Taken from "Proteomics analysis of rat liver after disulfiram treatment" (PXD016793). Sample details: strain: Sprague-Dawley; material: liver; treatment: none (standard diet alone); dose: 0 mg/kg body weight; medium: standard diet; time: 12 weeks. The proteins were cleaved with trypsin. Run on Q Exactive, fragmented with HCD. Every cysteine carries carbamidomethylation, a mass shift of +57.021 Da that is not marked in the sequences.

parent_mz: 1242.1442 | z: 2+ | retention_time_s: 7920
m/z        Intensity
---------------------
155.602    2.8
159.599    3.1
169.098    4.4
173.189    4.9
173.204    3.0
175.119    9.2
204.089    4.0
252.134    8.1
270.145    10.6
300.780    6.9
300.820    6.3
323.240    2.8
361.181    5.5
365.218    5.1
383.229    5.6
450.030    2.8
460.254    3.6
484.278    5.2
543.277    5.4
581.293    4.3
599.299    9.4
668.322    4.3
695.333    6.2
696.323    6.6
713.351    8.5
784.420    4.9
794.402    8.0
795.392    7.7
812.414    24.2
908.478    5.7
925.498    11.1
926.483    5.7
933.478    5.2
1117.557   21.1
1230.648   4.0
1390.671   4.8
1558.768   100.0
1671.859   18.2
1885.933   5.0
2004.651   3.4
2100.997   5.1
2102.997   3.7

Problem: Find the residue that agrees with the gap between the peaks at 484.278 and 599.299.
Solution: Between the peaks lies a gap of 115.021, matching aspartate (D), for which the residue mass is 115.027.

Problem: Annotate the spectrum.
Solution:
* 175.119 = y1
* 361.181 = y3
* 460.254 = y4
* 933.478 = y8
* 1117.557 = y10
* 1230.648 = y11
* 1390.671 = y12
* 1558.768 = y14
* 1671.859 = y15
* 2100.997 = y19
* 169.098 = b2
* 270.145 = b3
* 383.229 = b4
* 484.278 = b5
* 599.299 = b6
* 713.351 = b7
* 812.414 = b8
* 925.498 = b9
* 252.134 = b3-H2O
* 365.218 = b4-H2O
* 581.293 = b6-H2O
* 695.333 = b7-H2O
* 696.323 = b7-NH3
* 794.402 = b8-H2O
* 795.392 = b8-NH3
* 908.478 = b9-NH3
* 784.420 = a8

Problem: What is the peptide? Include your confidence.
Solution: PATITDNVIPACLPSPNYVVADR (confidence 0.90)

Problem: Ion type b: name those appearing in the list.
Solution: b2, b3, b4, b5, b6, b7, b8 and b9.